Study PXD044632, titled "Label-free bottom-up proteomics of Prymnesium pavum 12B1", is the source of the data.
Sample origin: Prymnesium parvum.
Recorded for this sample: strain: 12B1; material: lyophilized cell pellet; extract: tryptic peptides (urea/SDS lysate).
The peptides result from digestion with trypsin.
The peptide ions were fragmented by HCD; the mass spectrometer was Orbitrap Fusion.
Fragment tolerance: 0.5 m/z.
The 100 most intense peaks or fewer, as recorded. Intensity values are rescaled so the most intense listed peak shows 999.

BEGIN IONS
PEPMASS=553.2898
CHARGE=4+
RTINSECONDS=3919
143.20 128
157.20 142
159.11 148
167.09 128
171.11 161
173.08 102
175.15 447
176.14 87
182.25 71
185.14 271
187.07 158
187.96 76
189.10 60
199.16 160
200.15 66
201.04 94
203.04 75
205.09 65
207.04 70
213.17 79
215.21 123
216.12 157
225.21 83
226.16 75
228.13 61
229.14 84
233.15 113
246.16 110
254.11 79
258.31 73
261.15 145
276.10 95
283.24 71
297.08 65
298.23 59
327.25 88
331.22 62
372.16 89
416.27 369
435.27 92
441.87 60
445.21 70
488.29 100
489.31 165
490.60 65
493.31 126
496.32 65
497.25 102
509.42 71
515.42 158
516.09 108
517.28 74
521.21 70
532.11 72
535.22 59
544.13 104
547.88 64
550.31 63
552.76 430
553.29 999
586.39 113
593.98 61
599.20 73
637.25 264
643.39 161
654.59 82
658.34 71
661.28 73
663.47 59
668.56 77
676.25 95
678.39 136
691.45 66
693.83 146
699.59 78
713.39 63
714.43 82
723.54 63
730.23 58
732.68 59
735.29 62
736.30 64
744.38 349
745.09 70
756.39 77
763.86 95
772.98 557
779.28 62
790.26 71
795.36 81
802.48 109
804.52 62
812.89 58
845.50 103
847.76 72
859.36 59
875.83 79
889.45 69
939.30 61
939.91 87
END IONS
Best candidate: IAM[Oxidation]GAFDHTRPPVASGAVGLAR, very strong, 99%
Modified residues: oxidation on M3
Share of listed intensity explained: 21%
Organism: Prymnesium parvum
Residues the ladder does not order: I1-A2, M3-F6, T9-R10, P11-S15, G19-L20
Ion assignments:
* 157.20 = a2 or y1-18
* 175.15 = y1
* 185.14 = b2
* 228.13 = y2-18
* 229.14 = y2-17
* 246.16 = y2
* 416.27 = y4
* 497.25 = y15^3+ or y5-18
* 515.42 = y5
* 547.88 = y12^2+
* 586.39 = y6
* 643.39 = y7
* 676.25 = y20^3+ or y14^2+
* 713.39 = y8-17
* 745.09 = y15^2+
* 802.48 = y16^2+
* 812.89 = b16^2+
* 859.36 = b8